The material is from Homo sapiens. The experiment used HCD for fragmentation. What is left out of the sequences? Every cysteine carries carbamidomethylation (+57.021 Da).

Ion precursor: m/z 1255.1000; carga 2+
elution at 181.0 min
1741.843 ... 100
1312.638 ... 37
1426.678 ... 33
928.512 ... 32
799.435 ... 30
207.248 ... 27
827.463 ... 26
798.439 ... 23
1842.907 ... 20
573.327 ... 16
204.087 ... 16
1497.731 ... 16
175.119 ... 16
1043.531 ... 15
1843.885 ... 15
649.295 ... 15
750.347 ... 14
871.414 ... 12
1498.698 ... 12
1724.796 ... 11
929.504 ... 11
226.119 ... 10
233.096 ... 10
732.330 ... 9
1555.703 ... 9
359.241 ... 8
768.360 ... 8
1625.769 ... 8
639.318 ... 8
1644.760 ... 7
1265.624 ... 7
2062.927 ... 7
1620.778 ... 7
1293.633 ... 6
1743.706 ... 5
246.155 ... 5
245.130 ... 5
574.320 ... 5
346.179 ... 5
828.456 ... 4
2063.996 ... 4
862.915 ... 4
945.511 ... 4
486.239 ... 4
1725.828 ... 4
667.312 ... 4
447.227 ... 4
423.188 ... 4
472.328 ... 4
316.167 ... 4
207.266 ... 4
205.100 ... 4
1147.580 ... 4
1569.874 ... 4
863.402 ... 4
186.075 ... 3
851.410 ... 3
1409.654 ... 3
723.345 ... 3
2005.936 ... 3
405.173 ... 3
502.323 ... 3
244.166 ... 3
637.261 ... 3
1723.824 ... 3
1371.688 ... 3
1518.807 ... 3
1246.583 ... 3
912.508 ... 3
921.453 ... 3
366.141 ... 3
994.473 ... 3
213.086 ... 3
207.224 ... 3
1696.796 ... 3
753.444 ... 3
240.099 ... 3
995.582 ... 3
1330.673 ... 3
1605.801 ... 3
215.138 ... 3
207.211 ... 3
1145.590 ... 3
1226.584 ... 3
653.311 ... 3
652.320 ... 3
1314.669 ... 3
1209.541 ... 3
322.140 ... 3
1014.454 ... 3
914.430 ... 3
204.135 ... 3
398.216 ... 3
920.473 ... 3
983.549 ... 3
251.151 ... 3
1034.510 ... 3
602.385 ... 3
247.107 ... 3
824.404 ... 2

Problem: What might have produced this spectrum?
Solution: TMLTGYTPFANGPDDTPEEILAR - 0.99

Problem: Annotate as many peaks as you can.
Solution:
1741.843,y16+
1312.638,y12+
1426.678,y13+
928.512,y8+
827.463,y7+
1842.907,y17+
1497.731,y14+
175.119,y1+
1043.531,y9+
649.295,b6-H2O+
750.347,b7-H2O+
871.414,y16++
1724.796,y16-NH3+
233.096,b2+
359.241,y3+
768.360,b7+
639.318,a6+
246.155,y2+
245.130,int ML
346.179,b3+
862.915,y16-NH3++
486.239,b5-H2O+
667.312,b6+
447.227,b4+
423.188,int TGYT
472.328,y4+
316.167,int PFA
205.100,a2+
1409.654,y13-NH3+
2005.936,y18+
1723.824,y16-H2O+
1246.583,precursor-NH3++
994.473,b9-H2O+
213.086,int PD
215.138,int LT
322.140,int TGY

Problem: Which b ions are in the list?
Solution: b2, b3, b4, b6 and b7.

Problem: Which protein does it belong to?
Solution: Ribosomal protein S6 kinase alpha-3 (RPS6KA3, P51812), residues 610 to 632.